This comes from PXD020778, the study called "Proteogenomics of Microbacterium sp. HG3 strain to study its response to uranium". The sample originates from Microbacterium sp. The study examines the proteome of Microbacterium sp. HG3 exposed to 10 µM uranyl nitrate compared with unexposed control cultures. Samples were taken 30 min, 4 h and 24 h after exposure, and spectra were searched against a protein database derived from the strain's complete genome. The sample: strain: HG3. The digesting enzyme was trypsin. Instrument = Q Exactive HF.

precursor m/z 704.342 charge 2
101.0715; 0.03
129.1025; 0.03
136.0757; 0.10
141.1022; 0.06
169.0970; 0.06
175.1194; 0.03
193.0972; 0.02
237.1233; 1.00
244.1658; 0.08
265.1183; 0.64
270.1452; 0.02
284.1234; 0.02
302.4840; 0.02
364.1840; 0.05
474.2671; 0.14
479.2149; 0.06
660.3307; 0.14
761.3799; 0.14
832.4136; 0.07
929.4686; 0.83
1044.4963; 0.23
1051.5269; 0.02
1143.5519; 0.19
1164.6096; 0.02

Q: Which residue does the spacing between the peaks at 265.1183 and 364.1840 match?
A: The match is valine (V): gap 99.0657, residue mass 99.0684.

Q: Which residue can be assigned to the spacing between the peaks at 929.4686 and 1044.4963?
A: The spacing of 115.0277 matches aspartate (D), whose residue mass is 115.0269.

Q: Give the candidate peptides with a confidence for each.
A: TYVDPATGEPTTR
Posterior probability: 99%
Lower-ranked matches: none

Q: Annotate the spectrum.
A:
136.0757 → Imm-Y
141.1022 → internal-PA-CO
169.0970 → internal-PA
175.1194 → y1+
237.1233 → a2+
265.1183 → b2+
270.1452 → internal-PAT
284.1234 → internal-DPA
364.1840 → b3+
474.2671 → y4+
479.2149 → b4+
660.3307 → y6+
761.3799 → y7+
832.4136 → y8+
929.4686 → y9+
1044.4963 → y10+

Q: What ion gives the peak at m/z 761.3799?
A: The ion y7+ accounts for m/z 761.3799: the last 7 residues (TGEPTTR), charge 1+.

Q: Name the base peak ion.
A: Identity of m/z 237.1233: a2+ - the first 2 residues (TY), charge 1+, minus CO.

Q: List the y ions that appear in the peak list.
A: y1, y4, y6, y7, y8, y9 and y10.